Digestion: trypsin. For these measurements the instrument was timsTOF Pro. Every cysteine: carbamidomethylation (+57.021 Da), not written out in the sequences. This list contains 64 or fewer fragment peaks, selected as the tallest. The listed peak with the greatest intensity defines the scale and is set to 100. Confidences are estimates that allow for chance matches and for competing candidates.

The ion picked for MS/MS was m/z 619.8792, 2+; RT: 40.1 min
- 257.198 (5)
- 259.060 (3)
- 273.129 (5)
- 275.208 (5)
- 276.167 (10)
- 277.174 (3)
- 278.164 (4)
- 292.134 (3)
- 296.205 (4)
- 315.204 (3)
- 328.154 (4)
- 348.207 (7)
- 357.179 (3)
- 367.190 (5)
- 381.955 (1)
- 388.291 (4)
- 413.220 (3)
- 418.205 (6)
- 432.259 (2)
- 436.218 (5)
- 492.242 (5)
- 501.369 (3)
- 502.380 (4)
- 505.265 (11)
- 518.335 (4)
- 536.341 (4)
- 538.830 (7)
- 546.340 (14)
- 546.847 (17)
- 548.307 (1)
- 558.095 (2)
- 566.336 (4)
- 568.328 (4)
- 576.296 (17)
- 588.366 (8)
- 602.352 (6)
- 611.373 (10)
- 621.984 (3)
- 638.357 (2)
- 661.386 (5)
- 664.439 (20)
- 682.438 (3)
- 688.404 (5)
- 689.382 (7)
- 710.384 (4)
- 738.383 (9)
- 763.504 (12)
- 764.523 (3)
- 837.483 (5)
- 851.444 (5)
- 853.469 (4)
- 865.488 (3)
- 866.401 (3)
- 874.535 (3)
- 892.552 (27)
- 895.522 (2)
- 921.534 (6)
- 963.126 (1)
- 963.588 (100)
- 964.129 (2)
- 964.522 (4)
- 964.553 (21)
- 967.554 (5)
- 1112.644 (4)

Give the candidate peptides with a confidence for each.
#1 FKAEVYILKK, 0.99

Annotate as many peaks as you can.
257.198: y2-H2O
275.208: y2
276.167: b2
388.291: y3
501.369: y4
505.265: int. EVYI
518.335: int. YILK
546.340: y9^2+
546.847: y9^2+ isotope
611.373: precursor-NH3^2+
664.439: y5
710.384: a6
738.383: b6
763.504: y6
874.535: y7-H2O
892.552: y7
963.588: y8
964.553: b8

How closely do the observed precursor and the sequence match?
The calculated value is m/z 619.8790, and the resulting error is +0.3 ppm.

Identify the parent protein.
Elongation factor Tu (tuf, A5FIJ9), residues 306 to 315.

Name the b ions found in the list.
b2, b6 and b8.